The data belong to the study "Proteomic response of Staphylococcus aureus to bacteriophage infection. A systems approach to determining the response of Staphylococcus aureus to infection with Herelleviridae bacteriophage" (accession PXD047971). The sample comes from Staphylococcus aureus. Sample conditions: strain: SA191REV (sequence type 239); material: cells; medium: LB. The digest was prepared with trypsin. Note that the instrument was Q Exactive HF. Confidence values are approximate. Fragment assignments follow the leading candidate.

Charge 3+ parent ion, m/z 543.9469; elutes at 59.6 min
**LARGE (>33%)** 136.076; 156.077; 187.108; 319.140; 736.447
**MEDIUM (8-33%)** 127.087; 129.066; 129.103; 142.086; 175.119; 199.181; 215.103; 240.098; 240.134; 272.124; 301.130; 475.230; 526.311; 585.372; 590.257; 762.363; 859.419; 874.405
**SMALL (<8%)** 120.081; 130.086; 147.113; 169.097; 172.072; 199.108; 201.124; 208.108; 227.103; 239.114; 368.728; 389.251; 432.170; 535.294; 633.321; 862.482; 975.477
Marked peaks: [(136.076, "immonium Y"), (736.447, "y6"), (175.119, "y1"), (240.098, "b2-H2O"), (526.311, "y4"), (368.728, "y6++"), (389.251, "y3")]
Plausible peptides:
1) EQYSEGTVPLHTLR [80%]
Observed mass: 1628.819 Da